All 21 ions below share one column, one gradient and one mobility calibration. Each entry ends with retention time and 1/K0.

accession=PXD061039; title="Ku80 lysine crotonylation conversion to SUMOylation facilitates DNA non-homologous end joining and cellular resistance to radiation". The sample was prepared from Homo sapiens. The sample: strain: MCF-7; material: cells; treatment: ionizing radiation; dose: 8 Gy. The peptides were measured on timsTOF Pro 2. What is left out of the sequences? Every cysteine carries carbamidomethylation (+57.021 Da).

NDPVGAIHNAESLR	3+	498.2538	22.7	0.802
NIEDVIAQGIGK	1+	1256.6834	50.1	1.097
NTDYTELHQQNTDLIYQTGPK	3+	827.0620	32.2	0.942
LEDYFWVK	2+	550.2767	48.4	0.907
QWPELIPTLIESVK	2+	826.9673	82.2	1.096
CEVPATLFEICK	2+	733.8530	53.6	1.016
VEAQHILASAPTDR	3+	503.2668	16.9	0.767
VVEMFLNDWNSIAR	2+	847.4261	71.3	1.096
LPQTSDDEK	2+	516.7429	0.1	0.870
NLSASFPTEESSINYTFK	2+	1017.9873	54.0	1.178
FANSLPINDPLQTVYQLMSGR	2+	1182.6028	88.3	1.285
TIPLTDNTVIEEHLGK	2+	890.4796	42.3	1.159
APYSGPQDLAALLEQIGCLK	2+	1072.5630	85.8	1.243
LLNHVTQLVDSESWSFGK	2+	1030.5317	57.2	1.219
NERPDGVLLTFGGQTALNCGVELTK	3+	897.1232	62.3	1.009
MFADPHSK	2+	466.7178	4.2	0.818
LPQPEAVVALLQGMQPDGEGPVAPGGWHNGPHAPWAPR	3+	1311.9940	79.0	1.252
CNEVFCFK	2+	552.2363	28.1	0.900
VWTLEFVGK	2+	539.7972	53.0	0.864
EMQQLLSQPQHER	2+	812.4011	14.7	1.106
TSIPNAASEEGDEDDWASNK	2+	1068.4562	28.5	1.168